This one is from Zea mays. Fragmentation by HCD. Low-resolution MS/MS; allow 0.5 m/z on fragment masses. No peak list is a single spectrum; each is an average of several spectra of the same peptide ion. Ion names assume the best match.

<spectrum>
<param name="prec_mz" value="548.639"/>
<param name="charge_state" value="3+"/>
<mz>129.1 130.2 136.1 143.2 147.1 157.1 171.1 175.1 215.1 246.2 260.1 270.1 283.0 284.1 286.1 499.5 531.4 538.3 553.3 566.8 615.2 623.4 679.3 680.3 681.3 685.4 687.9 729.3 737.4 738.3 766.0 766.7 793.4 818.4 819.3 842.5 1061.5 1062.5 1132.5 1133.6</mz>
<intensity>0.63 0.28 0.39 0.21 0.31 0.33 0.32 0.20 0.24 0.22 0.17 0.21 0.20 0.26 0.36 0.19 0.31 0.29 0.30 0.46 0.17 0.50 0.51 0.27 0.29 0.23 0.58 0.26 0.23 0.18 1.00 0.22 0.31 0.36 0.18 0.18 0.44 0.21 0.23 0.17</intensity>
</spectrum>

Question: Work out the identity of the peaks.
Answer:
- 129.1: y1-H2O
- 143.2: a2
- 147.1: y1
- 171.1: b2
- 246.2: y2
- 270.1: b3
- 531.4: y9^2
- 553.3: y5
- 566.8: y10^2
- 615.2: b11^2
- 623.4: y11^2
- 681.3: y6
- 687.9: y12^2
- 737.4: y13^2
- 766.0: y14^2
- 818.4: y7
- 819.3: y7 M+1
- 1061.5: y9
- 1062.5: y9 M+1
- 1132.5: y10
- 1133.6: y10 M+1

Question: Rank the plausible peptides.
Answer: IGVELAGWHQHGLVK (prob. 99%)

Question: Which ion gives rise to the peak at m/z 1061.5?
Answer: The identity of the m/z 1061.5 peak is y9: the last 9 residues (GWHQHGLVK), charge 1+.

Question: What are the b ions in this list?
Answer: b2, b3 and b11.

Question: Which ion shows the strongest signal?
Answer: The ion at m/z 766.0 is y14^2, corresponding to the last 14 residues (GVELAGWHQHGLVK), charge 2+.

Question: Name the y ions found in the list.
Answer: y1, y2, y5, y6, y7, y9, y10, y11, y12, y13 and y14.